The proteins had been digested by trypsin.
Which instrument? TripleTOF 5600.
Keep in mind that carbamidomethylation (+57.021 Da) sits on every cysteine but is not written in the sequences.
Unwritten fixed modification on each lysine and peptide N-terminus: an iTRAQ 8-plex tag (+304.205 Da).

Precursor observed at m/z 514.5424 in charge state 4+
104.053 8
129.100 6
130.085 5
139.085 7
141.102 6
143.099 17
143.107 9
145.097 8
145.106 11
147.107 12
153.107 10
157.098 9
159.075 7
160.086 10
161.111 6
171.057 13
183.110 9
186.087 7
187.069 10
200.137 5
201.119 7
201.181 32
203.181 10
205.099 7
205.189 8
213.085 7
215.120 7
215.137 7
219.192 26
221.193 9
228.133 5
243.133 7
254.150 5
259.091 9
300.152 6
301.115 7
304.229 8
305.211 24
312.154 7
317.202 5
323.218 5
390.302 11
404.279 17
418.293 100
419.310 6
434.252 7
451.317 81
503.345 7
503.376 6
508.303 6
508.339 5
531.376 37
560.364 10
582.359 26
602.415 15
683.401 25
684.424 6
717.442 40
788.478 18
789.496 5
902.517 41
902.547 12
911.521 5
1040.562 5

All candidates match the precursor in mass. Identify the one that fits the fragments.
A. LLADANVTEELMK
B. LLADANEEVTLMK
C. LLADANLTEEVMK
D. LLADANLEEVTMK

Answer: D
The b and y ions that match come to 8 for A, 8 for B, 9 for C and 11 for D.

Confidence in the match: almost certain, 99%
Annotation: {"imm. M": 104.053, "int AD-CO": 159.075, "int AN": 186.087, "int AD": 187.069, "int NL-CO": 200.137, "int LE-CO": 215.137, "int NL": 228.133, "int LE": 243.133, "int EE": 259.091, "int LAD": 300.152, "int DAN": 301.115, "cleaved tag": 305.211, "a1": 390.302, "b1": 418.293, "y1": 451.317, "b2": 531.376, "y2": 582.359, "b3": 602.415, "y3": 683.401, "b4": 717.442, "b5": 788.478, "b6": 902.517, "y5": 911.521, "y6": 1040.562}